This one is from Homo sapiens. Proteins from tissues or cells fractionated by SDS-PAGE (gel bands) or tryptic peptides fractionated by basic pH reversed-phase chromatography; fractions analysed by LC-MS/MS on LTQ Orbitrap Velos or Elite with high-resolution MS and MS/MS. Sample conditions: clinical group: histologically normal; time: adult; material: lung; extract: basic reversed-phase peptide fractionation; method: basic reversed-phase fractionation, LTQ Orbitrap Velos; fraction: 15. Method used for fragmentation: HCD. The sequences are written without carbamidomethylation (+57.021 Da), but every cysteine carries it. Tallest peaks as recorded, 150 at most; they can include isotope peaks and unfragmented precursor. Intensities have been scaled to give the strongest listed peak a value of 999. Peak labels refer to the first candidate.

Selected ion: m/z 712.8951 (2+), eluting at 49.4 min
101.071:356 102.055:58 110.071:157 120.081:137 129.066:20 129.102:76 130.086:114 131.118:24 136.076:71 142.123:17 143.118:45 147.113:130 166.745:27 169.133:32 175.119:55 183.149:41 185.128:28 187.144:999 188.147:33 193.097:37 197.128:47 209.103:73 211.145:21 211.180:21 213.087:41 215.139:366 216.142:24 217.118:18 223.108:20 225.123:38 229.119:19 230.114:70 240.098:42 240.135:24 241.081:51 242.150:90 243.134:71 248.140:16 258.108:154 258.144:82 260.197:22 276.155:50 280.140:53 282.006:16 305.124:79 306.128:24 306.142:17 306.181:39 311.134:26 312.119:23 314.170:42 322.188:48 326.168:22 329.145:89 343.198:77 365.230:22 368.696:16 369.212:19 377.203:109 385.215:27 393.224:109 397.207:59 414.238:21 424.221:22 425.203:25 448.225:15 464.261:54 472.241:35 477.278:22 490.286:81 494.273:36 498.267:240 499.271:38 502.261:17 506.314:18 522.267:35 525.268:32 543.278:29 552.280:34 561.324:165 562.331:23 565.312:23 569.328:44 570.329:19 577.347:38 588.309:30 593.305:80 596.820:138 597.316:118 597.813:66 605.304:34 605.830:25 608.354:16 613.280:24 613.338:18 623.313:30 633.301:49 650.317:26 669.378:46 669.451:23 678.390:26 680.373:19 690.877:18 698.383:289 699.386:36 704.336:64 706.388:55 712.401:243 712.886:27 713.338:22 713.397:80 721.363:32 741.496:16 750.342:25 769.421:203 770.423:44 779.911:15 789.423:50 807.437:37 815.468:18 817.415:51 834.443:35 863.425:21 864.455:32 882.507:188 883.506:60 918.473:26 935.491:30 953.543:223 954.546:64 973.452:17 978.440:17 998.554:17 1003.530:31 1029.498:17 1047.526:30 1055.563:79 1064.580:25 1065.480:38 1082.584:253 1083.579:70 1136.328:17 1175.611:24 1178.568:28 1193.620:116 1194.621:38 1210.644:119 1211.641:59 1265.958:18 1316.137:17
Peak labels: y1 +K at 147.113; y2 +E at 276.155; y3 +T at 377.203; y4 +L at 490.286; y5 +A at 561.324; y6 +H at 698.383; y7 +A at 769.421; y7++ at 385.215; y8 +L at 882.507; y9 +A at 953.543; y9++ at 477.278; y10 +E at 1082.584; y11 +Q at 1210.644; y11++ at 605.830; b2 +TL at 215.139; b3 +Q at 343.198; b4 +E at 472.241; b5 +A at 543.278; b8 +LAH at 864.455; b9 +A at 935.491; y1-H2O at 129.102; y1-NH3 at 130.086; y2-H2O at 258.144; y6-H2O at 680.373; y10-H2O at 1064.580; y11-NH3 at 1193.620; y11-H2O++ at 596.820; b2-H2O at 197.128; b3-NH3 at 326.168; b5-H2O at 525.268; b8-NH3++ at 424.221; b9-NH3 at 918.473; a2 at 187.144; internal-AL at 185.128; internal-AH at 209.103; internal-QE-CO at 230.114; internal-QE-H2O at 240.098; internal-LQ at 242.150; internal-QE at 258.108; internal-AHA at 280.140; internal-QEA-H2O at 311.134; internal-EAL at 314.170; internal-LAH at 322.188; internal-QEA at 329.145; internal-ALAH at 393.224; imm Q at 101.071; imm E at 102.055; imm H at 110.071; a2 iso1 at 188.147; b2 iso1 at 216.142; y5 iso1 at 562.331; y11-H2O++ iso1 at 597.316; y11-H2O++ iso2 at 597.813; y6 iso1 at 699.386; y7 iso1 at 770.423; y8 iso1 at 883.506; y9 iso1 at 954.546; y10 iso1 at 1083.579; y11-NH3 iso1 at 1194.621; y11 iso1 at 1211.641
Proposed peptides:
  TLQEALAHALTEK [almost certain]
PTMs: none | Monoisotopic mass: 1423.7671 Da | Precursor error: +6.0 ppm | Share of listed intensity explained: 65% | From protein: Nuclear mitotic apparatus protein 1 (NUMA1, Q14980) | Location: 1047-1059 | Taxon: Homo sapiens | Residues whose order the peaks leave open: T1-L2